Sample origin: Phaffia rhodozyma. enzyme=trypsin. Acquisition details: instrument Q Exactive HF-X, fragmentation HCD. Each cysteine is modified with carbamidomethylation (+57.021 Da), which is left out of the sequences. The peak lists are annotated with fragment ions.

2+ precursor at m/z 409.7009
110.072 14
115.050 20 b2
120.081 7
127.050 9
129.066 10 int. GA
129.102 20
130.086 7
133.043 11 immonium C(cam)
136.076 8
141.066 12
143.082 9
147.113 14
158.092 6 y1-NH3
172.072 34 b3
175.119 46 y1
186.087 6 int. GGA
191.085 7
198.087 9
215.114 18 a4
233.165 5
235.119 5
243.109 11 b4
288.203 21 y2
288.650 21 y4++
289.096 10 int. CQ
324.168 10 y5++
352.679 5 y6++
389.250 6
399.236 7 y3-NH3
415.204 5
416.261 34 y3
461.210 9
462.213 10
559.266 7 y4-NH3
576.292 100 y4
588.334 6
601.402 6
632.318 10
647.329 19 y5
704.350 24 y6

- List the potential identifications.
  * GGGACQLR - 99%

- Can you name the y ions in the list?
  y1, y2, y3, y4, y5 and y6.

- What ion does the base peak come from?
  m/z 576.292 = y4; the last 4 residues (CQLR), charge 1+.